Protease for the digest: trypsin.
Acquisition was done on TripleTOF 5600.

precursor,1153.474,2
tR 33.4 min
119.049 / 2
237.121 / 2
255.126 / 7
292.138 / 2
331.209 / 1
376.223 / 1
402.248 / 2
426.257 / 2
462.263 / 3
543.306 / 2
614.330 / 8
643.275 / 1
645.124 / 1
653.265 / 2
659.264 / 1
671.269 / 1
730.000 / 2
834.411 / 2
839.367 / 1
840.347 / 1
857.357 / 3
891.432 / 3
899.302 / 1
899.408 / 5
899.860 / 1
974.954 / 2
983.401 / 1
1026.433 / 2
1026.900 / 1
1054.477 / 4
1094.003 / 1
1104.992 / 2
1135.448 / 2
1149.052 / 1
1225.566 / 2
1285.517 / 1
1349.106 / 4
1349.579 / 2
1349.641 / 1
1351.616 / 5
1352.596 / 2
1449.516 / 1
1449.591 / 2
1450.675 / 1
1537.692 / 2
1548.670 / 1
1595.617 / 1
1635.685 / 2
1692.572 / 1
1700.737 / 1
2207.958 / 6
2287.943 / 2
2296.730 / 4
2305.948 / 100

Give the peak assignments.
331.209 -> y3 +GVR, 402.248 -> y4 +A, 614.330 -> y6 +PD, 834.411 -> y8 +GY, 891.432 -> y9 +G, 1225.566 -> y12 +GNY, 1449.591 -> y14 +GS(ph), 1548.670 -> y15 +V, 1635.685 -> y16 +S, 899.860 -> y17++ +Y, 671.269 -> b5, 857.357 -> b7 +SV, 1351.616 -> y14-H3PO4, 1450.675 -> y15-H3PO4, 1537.692 -> y16-H3PO4, 653.265 -> b5-H2O, 839.367 -> b7-H2O, 840.347 -> b7-NH3, 983.401 -> b9-H3PO4, 643.275 -> a5, 2305.948 -> precursor

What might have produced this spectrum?
YQSEYSVGS(ph)GNYGGYPDAGVR (99%)